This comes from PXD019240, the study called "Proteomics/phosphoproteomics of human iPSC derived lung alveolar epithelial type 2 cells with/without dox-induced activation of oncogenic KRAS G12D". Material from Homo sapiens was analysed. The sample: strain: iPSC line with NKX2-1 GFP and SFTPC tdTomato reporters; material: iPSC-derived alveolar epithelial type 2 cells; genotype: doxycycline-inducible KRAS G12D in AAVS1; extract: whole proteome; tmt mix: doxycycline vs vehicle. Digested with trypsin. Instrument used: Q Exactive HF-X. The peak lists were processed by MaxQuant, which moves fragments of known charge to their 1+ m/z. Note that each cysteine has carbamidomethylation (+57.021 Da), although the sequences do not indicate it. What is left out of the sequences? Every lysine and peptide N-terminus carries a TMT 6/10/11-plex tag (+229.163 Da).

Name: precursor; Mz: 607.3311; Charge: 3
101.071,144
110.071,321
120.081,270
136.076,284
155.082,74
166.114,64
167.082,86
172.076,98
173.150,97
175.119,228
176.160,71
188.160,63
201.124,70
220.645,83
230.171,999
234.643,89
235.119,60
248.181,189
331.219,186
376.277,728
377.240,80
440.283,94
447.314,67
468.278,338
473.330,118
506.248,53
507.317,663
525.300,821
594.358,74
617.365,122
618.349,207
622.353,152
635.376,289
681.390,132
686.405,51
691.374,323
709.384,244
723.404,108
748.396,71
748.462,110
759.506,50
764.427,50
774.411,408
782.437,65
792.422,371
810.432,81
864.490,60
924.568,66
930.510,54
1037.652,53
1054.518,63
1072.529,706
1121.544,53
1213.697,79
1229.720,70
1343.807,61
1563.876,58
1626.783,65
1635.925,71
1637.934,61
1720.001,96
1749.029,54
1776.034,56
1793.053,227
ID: THGPSTFDLQMK
Probability correct: 0.99
PTMs: only the fixed ones
Monoisotopic mass: 1818.9704 Da
Precursor mass error: +0.6 ppm
Explained intensity: 68%
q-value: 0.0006
Protein match: Zinc finger CCCH domain-containing protein 7B (ZC3H7B, Q9UGR2)
Residues: 683-694
Neutral mass: 1818.971 Da
Peaks accounted for:
101.071,imm. Q
110.071,imm. H
120.081,imm. F
155.082,int GP
230.171,cleaved tag
234.643,b2++
331.219,b1+
376.277,y1+
440.283,a2+
468.278,b2+
507.317,y2+
525.300,b3+
594.358,a4+
617.365,y3-H2O+
618.349,y3-NH3+
622.353,b4+
635.376,y3+
681.390,a5+
691.374,b5-H2O+
709.384,b5+
748.462,y4+
782.437,a6+
792.422,b6-H2O+
810.432,b6+
1054.518,b8-H2O+
1072.529,b8+